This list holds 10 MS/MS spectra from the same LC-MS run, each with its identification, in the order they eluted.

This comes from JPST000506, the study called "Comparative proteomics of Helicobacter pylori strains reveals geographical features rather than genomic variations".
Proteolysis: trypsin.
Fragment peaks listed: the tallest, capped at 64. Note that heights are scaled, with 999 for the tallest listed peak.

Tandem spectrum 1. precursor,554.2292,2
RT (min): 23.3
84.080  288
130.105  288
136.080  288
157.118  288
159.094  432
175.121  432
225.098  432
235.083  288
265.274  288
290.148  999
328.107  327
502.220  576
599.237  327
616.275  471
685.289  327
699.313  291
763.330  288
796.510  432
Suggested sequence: GTWM[+15.9949]NPDDR
Confidence: 0.99
Mass error: -1.1 ppm
Matched intensity: 50%
Ion assignments: {"y1": 175.12, "y2": 290.15, "y4": 502.22, "y5": 616.28, "y5-NH3": 599.24, "b6-H2O": 685.29, "Imm-W": 159.09}

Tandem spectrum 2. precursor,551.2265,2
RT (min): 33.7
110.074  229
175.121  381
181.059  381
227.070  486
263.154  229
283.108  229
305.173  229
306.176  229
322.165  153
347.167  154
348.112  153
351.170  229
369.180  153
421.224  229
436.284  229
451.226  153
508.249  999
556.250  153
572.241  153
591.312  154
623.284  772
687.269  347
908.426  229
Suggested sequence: EDGIDSYM[+15.9949]R
Confidence: 0.90
Mass error: -5.4 ppm
Matched intensity: 36%
Ion assignments: {"y1": 175.12, "y4": 572.24, "y5": 687.27, "y4-CH4SO": 508.25, "b2-H2O": 227.07}

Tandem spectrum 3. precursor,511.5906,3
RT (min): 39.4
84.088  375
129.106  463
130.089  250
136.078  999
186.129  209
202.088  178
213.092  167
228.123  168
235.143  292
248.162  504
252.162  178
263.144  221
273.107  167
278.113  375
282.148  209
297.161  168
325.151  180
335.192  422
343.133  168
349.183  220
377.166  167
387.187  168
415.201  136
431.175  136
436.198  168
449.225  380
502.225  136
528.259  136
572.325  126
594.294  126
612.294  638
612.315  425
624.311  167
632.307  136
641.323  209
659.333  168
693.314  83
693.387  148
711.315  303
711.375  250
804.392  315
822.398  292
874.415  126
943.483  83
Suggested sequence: GKLESGSYVYNSTK
Confidence: 0.90
Mass error: -1.2 ppm
Matched intensity: 39%
Ion assignments: {"y2": 248.16, "y3": 335.19, "y5": 612.29, "y6": 711.38, "y7": 874.42, "b7": 659.33, "b8": 822.40, "y5-H2O": 594.29, "b7-H2O": 641.32, "b8-H2O": 804.39, "LESG internal": 387.19, "Imm-Y": 136.08}

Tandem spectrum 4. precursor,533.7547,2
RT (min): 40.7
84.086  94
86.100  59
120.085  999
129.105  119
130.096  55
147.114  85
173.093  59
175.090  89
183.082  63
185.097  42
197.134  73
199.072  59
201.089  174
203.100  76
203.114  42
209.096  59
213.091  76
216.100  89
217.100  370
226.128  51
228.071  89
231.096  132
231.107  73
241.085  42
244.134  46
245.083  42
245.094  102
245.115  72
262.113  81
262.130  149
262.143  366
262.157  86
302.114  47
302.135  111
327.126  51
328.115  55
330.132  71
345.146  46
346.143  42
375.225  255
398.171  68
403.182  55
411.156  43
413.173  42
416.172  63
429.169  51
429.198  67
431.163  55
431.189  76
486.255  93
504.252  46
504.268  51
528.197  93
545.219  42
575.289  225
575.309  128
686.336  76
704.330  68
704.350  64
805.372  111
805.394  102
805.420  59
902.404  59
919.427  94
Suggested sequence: FNTEAEIDK
Confidence: 0.99
Mass error: -2.8 ppm
Matched intensity: 31%
Ion assignments: {"y1": 147.11, "y2": 262.14, "y3": 375.23, "y4": 504.27, "y5": 575.31, "y6": 704.35, "y7": 805.39, "y8": 919.43, "b7": 805.37, "y2-H2O": 244.13, "y2-NH3": 245.12, "y4-H2O": 486.26, "y6-H2O": 686.34, "b2-NH3": 245.09, "b3-NH3": 346.14, "b8-H2O": 902.40, "TEA internal": 302.14, "EAE internal": 330.13, "AEID internal": 429.20}

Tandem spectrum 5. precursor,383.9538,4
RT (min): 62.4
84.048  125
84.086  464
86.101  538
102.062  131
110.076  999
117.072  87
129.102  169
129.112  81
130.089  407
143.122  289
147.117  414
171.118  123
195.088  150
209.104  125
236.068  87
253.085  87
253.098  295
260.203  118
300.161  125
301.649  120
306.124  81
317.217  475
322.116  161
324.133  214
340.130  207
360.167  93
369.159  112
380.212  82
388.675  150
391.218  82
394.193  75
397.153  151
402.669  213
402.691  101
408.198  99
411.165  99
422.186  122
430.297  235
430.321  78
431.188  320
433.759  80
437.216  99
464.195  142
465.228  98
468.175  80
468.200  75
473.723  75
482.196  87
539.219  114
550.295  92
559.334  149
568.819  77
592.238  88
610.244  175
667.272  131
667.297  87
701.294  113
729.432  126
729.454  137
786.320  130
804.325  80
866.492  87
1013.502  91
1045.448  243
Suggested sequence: GSDHAAQHGIELGLK
Confidence: 0.99
Mass error: +7.7 ppm
Matched intensity: 27%
Ion assignments: {"y3": 317.22, "y4": 430.30, "y5": 559.33, "y7": 729.45, "y8": 866.49, "y8 2+": 433.76, "y11 2+": 568.82, "b4": 397.15, "b5": 468.18, "b6": 539.22, "b7": 667.27, "b8": 804.33, "b8 2+": 402.67, "b9 2+": 431.19, "y1-H2O": 129.10, "b8-H2O": 786.32, "b9-H2O 2+": 422.19, "HAAQ internal": 408.20}

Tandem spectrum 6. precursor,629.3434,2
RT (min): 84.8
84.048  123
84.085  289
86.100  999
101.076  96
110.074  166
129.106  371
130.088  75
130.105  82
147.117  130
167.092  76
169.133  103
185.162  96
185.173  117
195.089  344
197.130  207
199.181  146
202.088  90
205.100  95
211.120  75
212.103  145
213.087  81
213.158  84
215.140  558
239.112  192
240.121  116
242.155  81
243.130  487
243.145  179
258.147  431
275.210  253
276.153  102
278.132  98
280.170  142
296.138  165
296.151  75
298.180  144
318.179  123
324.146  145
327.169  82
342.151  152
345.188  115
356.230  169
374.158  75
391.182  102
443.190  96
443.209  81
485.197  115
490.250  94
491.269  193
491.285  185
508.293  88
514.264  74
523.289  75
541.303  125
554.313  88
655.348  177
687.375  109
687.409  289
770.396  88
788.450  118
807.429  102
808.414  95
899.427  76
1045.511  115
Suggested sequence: VITHGFIVDEK
Confidence: 0.99
Mass error: -3.4 ppm
Matched intensity: 17%
Ion assignments: {"y2": 276.15, "y3": 391.18, "y4": 490.25, "y7": 807.43, "y9": 1045.51, "b2": 213.16, "b5": 508.29, "b6": 655.35, "y1-NH3": 130.09, "y2-H2O": 258.15, "y3-NH3": 374.16, "y9-H2O 2+": 514.26, "a2": 185.16, "Imm-H": 110.07}

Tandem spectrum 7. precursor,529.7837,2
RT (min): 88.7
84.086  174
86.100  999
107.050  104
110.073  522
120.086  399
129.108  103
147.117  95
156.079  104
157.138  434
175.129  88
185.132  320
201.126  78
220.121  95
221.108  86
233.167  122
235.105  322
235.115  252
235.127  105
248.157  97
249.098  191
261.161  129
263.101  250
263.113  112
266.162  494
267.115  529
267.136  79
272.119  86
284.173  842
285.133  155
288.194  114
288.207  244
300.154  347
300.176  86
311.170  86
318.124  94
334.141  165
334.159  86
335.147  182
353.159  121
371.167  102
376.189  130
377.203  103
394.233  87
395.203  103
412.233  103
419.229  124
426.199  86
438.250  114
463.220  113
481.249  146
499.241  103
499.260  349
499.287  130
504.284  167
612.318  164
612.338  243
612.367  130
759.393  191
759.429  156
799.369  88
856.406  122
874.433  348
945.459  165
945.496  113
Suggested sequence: LADFLSQHK
Confidence: 0.99
Mass error: -2.6 ppm
Matched intensity: 46%
Ion assignments: {"y2": 284.17, "y3": 412.23, "y4": 499.26, "y5": 612.34, "y6": 759.43, "y7": 874.43, "y8": 945.50, "b2": 185.13, "b3": 300.15, "y2-H2O": 266.16, "y3-NH3": 395.20, "y4-H2O": 481.25, "ADF internal": 334.14, "SQH-H2O internal": 335.15, "SQH internal": 353.16, "DFL internal": 376.19, "DFLS internal": 463.22, "Imm-L/I": 86.10, "Imm-H": 110.07}

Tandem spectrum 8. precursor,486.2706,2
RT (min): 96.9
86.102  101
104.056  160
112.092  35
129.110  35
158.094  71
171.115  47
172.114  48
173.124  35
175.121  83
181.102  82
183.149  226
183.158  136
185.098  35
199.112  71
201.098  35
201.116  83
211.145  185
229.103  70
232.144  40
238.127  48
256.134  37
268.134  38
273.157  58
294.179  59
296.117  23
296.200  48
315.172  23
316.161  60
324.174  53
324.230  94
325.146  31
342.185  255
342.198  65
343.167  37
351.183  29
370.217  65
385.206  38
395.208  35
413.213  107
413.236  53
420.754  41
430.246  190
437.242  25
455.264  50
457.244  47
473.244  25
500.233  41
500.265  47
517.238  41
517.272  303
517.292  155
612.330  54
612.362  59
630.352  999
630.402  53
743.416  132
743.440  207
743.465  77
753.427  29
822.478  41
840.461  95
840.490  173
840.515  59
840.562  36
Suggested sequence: MPILSPTGR
Confidence: 0.99
Mass error: -0.3 ppm
Matched intensity: 56%
Ion assignments: {"y1": 175.12, "y2": 232.14, "y4": 430.25, "y5": 517.27, "y6": 630.35, "y7": 743.44, "y8": 840.49, "y8 2+": 420.75, "b2": 229.10, "b3": 342.19, "b4": 455.26, "y1-NH3": 158.09, "y3-H2O": 315.17, "y3-NH3": 316.16, "y4-NH3": 413.21, "y8-H2O": 822.48, "b3-H2O": 324.17, "PI-CO internal": 183.15, "PI internal": 211.15, "PIL internal": 324.23}

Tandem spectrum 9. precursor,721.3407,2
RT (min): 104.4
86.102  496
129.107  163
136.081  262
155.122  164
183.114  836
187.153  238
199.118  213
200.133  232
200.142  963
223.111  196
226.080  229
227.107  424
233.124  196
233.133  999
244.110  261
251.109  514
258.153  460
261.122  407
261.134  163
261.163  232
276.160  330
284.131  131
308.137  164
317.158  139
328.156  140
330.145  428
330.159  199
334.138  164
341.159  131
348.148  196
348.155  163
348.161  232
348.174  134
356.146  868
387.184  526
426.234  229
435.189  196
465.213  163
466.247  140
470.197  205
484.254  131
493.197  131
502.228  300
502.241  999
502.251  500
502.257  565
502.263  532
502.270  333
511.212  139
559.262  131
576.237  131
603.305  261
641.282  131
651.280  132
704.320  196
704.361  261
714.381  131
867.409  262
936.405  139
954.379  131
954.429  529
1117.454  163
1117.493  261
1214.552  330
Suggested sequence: NLPYSYTTPEEK
Confidence: 0.99
Mass error: -7.2 ppm
Matched intensity: 29%
Ion assignments: {"y2": 276.16, "y4": 502.25, "y5": 603.31, "y7": 867.41, "y8": 954.43, "y9": 1117.49, "y9 2+": 559.26, "y10": 1214.55, "y3-H2O": 387.18, "a2": 200.14, "PYS-H2O internal": 330.15, "PYS internal": 348.16, "PEE internal": 356.15}

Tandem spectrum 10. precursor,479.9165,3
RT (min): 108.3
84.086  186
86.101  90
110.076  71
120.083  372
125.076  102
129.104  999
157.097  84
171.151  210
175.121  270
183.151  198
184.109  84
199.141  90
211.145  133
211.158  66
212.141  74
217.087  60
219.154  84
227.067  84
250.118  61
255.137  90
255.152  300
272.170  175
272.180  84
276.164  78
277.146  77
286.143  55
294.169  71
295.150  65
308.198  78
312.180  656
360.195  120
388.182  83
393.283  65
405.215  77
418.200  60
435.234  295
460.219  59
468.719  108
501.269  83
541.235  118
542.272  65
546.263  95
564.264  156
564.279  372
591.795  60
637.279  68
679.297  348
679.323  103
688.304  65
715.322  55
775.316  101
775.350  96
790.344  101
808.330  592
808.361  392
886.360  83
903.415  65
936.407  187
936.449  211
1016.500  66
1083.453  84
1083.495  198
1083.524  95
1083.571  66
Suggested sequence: GVVVFKEDEYPR
Confidence: 0.99
Mass error: -1.6 ppm
Matched intensity: 42%
Ion assignments: {"y1": 175.12, "y2": 272.17, "y3": 435.23, "y4": 564.28, "y5": 679.30, "y6": 808.36, "y7": 936.45, "y7 2+": 468.72, "y8": 1083.52, "y9 2+": 591.80, "b2": 157.10, "y4-H2O": 546.26, "y6-H2O": 790.34, "y7-NH3 2+": 460.22, "a2": 129.10, "FKE internal": 405.22, "Imm-F": 120.08}